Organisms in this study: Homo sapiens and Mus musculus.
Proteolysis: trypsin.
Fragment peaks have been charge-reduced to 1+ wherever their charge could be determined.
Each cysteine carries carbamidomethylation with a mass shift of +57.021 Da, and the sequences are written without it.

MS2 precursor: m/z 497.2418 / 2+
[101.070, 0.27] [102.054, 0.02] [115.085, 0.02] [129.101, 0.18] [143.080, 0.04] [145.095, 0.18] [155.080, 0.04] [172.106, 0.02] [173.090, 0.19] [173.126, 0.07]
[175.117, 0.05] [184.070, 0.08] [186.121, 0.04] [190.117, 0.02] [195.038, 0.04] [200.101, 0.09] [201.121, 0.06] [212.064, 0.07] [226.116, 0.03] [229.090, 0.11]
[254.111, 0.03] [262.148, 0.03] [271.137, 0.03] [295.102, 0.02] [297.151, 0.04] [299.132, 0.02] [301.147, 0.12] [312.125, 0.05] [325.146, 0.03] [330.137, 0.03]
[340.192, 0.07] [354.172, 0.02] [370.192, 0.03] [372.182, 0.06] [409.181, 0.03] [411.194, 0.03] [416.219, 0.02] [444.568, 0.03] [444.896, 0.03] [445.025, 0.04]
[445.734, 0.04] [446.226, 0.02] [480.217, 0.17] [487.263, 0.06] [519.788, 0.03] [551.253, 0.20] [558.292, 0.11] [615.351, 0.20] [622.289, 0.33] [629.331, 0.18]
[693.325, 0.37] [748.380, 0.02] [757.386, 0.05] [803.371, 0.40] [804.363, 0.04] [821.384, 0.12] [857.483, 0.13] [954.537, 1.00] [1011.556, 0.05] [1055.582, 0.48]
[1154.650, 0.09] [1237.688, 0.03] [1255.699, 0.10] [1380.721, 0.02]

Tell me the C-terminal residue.
The residue is arginine (R).

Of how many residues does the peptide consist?
10 residues long.

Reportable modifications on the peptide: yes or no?
Yes. Present: oxidation on M8.

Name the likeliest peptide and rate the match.
TAQAAAAM(+15.99)SR 99%

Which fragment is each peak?
m/z 175.117: y1+
m/z 262.148: y2+
m/z 409.181: y3+
m/z 480.217: y4+
m/z 551.253: y5+
m/z 622.289: y6+
m/z 693.325: y7+
m/z 821.384: y8+
m/z 411.194: y8++
m/z 173.090: b2+
m/z 301.147: b3+
m/z 372.182: b4+
m/z 416.219: y4-CH4SO+
m/z 558.292: y6-CH4SO+
m/z 629.331: y7-CH4SO+
m/z 757.386: y8-CH4SO+
m/z 803.371: y8-H2O+
m/z 804.363: y8-NH3+
m/z 155.080: b2-H2O+
m/z 354.172: b4-H2O+
m/z 145.095: a2+
m/z 271.137: int(AQA)
m/z 101.070: Q immonium

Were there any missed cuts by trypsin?
Missed cleavages: none.

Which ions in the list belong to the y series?
y1, y2, y3, y4, y5, y6, y7 and y8.

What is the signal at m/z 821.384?
Ion y8+ is the peak at m/z 821.384: the last 8 residues (QAAAAMSR), charge 1+.

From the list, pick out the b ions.
b2, b3 and b4.